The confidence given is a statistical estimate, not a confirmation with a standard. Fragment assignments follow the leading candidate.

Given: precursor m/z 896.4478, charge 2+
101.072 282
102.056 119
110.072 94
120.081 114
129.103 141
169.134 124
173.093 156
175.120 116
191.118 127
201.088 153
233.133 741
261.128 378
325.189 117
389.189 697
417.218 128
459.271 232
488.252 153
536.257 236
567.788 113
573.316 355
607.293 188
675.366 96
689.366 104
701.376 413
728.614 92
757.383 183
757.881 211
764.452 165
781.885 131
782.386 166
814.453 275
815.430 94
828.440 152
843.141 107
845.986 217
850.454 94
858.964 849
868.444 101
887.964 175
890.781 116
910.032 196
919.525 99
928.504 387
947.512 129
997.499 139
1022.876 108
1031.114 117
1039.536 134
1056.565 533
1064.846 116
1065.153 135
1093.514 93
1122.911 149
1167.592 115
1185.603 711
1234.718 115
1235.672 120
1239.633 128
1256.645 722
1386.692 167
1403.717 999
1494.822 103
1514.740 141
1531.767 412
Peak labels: y4 459.271; y5 573.316; y6 701.376; y7 814.453; y8 928.504; y9 1056.565; y10 1185.603; y11 1256.645; y12 1403.717; y13 1531.767; b2 261.128; b3 389.189; b4 536.257; b5 607.293; y9-NH3 1039.536; y10-H2O 1167.592; y11-NH3 1239.633; y12-NH3 1386.692; y13-NH3 1514.740; y13-H2O++ 757.383; y13-NH3++ 757.881; b3-CH4SO 325.189; a2 233.133; int(AE-CO) 173.093; int(AE) 201.088; immonium Q 101.072; immonium E 102.056; immonium F 120.081
Shortlist:
1) M[Oxidation]IQFAEQNLQNGNRL [secure, 99%]
Chemical formula: C75H122N24O25S | Calculated mass: 1790.8734 Da | Intensity explained: 64% | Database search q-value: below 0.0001 | Source protein: Small, acid-soluble spore proteins, alpha/beta type (DEACI_2463, A0A8S0WPA8) | Location: 54-68 | Order taken from the database: M1-I2, G12-L15

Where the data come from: Organism of origin: Acididesulfobacillus acetoxydans. Protease: trypsin. The instrument in this experiment was Orbitrap Exploris 480; ions were fragmented by HCD.